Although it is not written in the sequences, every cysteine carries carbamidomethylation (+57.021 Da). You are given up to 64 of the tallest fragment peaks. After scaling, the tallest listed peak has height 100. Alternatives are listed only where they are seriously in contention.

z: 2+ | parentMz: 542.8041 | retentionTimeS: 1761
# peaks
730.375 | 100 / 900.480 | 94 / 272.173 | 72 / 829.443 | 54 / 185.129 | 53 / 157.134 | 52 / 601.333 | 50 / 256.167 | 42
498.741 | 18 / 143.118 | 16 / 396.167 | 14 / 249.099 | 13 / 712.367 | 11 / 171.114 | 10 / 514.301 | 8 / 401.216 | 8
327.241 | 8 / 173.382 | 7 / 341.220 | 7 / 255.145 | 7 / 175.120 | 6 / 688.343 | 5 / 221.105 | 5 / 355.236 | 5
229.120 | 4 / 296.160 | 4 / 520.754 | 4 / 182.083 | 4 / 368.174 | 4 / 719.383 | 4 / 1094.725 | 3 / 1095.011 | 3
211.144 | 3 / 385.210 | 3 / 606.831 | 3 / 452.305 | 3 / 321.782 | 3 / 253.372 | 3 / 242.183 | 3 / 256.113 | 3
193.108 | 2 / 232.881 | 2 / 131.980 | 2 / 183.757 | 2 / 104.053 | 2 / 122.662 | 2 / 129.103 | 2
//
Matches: {"ALAVQ[Deamidated]SLEPR": 0.99}
Theoretical neutral mass: 1083.5924 Da; Error: +1.1 ppm; Bonds covered: 8 of 9; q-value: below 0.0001; From protein: ER-bound oxygenase mpaB/mpaB'/Rubber oxygenase catalytic domain-containing protein (FEAC_25090, A0A0D8FU16); Residues: 27-36; Protein's organism: Ferrimicrobium acidiphilum; Measured neutral mass: 1083.594 Da
Matched peaks: internal AV-CO at 143.118, a2 at 157.134, internal AV at 171.114, y1 at 175.120, b2 at 185.129, internal VQ[Deamidated] at 229.120, y2-NH3 at 255.145, b3 at 256.167, y2 at 272.173, a4 at 327.241, b4 at 355.236, y3 at 401.216, y4 at 514.301, y5 at 601.333, y6-H2O at 712.367, y6 at 730.375, y7 at 829.443, y8 at 900.480

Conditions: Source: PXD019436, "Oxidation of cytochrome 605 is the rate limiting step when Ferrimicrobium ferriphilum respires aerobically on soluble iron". Source organism: Ferrimicrobium acidiphilum DSM 19497. The study asks which respiratory proteins let the acidophilic actinobacterium Ferrimicrobium acidiphilum oxidise extracellular ferrous iron, combining in situ absorbance kinetics on intact cells with genomic and proteomic analysis. For the proteome, a single cell pellet was digested and fractionated offline into 12 fractions, each analysed by LC-MS/MS. The digesting enzyme was trypsin. Which instrument and fragmentation? Orbitrap Fusion and HCD.